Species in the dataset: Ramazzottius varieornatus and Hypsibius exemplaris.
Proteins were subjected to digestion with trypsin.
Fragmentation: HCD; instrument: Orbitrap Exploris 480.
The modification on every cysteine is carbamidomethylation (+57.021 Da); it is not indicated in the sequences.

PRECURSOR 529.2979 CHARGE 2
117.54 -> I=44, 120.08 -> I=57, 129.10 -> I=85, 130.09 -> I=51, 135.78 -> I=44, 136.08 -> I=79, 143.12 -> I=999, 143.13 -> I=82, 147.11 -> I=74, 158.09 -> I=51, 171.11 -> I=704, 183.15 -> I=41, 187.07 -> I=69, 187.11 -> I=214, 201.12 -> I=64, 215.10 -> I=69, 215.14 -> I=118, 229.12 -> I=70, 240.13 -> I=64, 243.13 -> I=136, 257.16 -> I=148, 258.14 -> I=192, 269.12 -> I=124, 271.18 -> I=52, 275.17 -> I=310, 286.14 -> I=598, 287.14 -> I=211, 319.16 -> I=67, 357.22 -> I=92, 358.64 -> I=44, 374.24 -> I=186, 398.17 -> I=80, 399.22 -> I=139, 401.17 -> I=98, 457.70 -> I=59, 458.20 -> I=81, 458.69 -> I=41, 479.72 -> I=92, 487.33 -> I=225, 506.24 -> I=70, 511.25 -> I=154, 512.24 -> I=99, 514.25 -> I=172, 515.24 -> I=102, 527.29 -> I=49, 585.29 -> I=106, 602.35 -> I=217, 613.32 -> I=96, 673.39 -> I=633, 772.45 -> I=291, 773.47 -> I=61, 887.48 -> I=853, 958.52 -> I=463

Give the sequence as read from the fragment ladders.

The precursor ion at m/z 529.2979 carries charge 2+, so its neutral mass is 1056.581 Da.

Starting from water plus a proton (19.018), the y series reads from the C-terminus:
y1 147.11: +128.09 = K
y2 275.17: +128.06 = Q
y3 374.24: +99.07 = V
y4 487.33: +113.09 = L/I
y5 602.35: +115.02 = D
y6 673.39: +71.04 = A
y7 772.45: +99.06 = V
y8 887.48: +115.03 = D
y9 958.52: +71.04 = A
Intact peptide (MH+) less the final y ion: 99.07 = V

From the N-terminus, the b series, with one proton (1.007) as its origin:
b2 171.11: +170.10 = a gap consistent with A + V, or G + L/I
b3 286.14: +115.03 = D

The spectrum is assigned to VADVADLVQK, calculated mass 1056.582 Da. Caveat: nothing in these steps tells L from I.

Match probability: 0.99
What each peak is: 143.12 is a2; 887.48 is y8; 171.11 is b2; 673.39 is y6; 286.14 is b3; 958.52 is y9; 275.17 is y2; 772.45 is y7; 487.33 is y4; 602.35 is y5; 187.11 is int(DV-CO); 258.14 is a3; 374.24 is y3; 257.16 is y2-H2O; 399.22 is int(VADL); 401.17 is int(DVAD); 357.22 is y3-NH3; 129.10 is y1-H2O; 147.11 is y1; 229.12 is int(DL); 187.07 is int(AD); 215.10 is int(DV); 201.12 is int(DL-CO); 130.09 is y1-NH3